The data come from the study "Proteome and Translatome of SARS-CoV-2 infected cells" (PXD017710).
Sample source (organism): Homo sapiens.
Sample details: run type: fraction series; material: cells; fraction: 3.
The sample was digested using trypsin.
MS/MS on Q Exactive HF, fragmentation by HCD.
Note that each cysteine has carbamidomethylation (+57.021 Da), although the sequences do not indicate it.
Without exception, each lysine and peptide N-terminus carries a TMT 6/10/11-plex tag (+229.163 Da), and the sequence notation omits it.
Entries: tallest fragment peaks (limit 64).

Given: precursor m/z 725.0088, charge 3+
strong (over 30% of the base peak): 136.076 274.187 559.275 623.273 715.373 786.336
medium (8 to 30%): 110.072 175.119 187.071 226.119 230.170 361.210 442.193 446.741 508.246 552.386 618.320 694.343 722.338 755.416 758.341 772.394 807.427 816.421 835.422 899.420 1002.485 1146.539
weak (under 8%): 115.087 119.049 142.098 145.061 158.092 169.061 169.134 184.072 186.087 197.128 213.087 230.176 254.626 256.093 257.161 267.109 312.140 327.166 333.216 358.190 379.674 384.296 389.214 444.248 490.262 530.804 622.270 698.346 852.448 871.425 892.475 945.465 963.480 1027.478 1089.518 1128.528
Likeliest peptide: MM(+15.99)DYLQGSGETPQTDVR
Confidence: firm, 98%
Modified residues: oxidation on M2; Elemental formula: C87[13C]4H146N23[15N]O33S2; Calculated mass: 2172.0030 Da; Error: +0.7 ppm; Bond coverage: 16 of 16; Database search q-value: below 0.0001; From protein: Neutral alpha-glucosidase AB (GANAB, Q14697); Protein positions: 338-354; Precursor neutral mass: 2172.005 Da
Assigned peaks: imm Y 136.076; GS internal 145.061; y1-NH3+ 158.092; GE-H2O internal 169.061; y1+ 175.119; QG internal 186.087; GE internal 187.071; PQ internal 226.119; whole tag 230.170; y2-NH3+ 257.161; y2+ 274.187; TPQ internal 327.166; a1+ 333.216; y6++ 358.190; b1+ 361.210; y3+ 389.214; PQTD internal 442.193; b2-CH4SO+ 444.248; y4+ 490.262; b2+ 508.246; b3-CH4SO+ 559.275; y5+ 618.320; b3+ 623.273; y13++ 694.343; y6-NH3+ 698.346; y6+ 715.373; b4-CH4SO+ 722.338; a4+ 758.341; b4+ 786.336; y7+ 816.421; b5-CH4SO+ 835.422; a5+ 871.425; b5+ 899.420; y8+ 945.465; b6-CH4SO+ 963.480; y9+ 1002.485; b6+ 1027.478; y10+ 1089.518; y11-H2O+ 1128.528; y11+ 1146.539